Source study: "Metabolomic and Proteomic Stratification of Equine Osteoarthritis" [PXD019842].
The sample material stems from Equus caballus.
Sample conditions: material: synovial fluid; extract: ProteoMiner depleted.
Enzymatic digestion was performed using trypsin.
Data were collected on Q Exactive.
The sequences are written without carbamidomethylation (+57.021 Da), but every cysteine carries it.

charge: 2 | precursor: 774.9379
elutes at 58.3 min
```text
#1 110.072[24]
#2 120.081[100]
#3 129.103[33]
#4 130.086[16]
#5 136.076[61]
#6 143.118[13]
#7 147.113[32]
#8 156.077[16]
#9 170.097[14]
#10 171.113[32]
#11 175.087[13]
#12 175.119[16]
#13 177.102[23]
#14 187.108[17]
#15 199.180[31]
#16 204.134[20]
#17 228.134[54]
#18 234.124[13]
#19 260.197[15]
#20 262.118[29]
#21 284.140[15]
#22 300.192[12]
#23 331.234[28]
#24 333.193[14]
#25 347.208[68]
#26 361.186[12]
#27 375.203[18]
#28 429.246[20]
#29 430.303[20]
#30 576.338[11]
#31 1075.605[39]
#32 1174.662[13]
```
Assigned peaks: 147.113: y(1) +K | 260.197: y(2) +L | 331.234: y(3) +A | 430.303: y(4) +V | 1075.605: y(10) | 1174.662: y(11) +V | 171.113: b(2) +LG | 228.134: b(3) +G | 375.203: b(4) +F | 129.103: y(1)-H2O | 130.086: y(1)-NH3 | 143.118: a(2) | 347.208: a(4) | 187.108: VS internal | 262.118: GGF internal | 361.186: GGFV internal | 120.081: immonium F
Sequence: LGGFVSTQDTIVALK 99%
Elemental formula: C70H117N17O22 | Calculated monoisotopic mass: 1547.8559 Da | Explained intensity: 64% | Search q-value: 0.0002 | Organism: Equus caballus | Stretches of unproven order: L1-G2, S6-I11